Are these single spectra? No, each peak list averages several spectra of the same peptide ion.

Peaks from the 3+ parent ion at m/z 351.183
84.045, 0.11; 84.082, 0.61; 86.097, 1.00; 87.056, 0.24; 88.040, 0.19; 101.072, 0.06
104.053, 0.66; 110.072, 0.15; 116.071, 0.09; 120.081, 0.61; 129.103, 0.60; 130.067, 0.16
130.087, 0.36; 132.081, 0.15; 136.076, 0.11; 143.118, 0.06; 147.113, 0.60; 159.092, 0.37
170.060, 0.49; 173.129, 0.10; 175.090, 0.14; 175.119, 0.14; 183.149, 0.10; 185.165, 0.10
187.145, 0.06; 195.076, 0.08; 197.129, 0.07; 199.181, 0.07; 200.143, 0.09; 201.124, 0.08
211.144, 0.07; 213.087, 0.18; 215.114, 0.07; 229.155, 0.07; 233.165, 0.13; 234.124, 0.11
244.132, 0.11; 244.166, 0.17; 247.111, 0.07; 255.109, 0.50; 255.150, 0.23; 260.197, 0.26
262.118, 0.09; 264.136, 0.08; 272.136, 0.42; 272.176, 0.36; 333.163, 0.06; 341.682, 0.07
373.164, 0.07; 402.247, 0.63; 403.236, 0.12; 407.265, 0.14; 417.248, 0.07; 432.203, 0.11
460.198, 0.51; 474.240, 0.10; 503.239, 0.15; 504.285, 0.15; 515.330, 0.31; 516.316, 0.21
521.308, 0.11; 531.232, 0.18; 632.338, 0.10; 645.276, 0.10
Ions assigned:
147.113: y1
260.197: y2
407.265: y3
521.308: y4
272.136: b2
460.198: b4
531.232: b5
645.276: b6
129.103: y1-H2O
130.087: y1-NH3
504.285: y4-NH3
632.338: y6-NH3
255.109: b2-NH3
88.040: a1
432.203: a4
503.239: a5
234.124: int NF-CO
262.118: int NF
84.082: imm(K-NH3)
86.097: imm(L/I)
87.056: imm(N)
104.053: imm(M)
120.081: imm(F)
Suggested sequence: DRMGANFLK
How sure: 99%
Molecular formula: C45H74N14O13S
Intensity explained: 57%
Bonds covered: 6 of 8
Protein match: Elongation factor G (fusA, P0A6M8)
Position in protein: 145-153
Taxon: Escherichia coli
Order not fixed by the main ion series: D1-R2, M3-G4

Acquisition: Sample organism: Escherichia coli. The fragmentation method was HCD.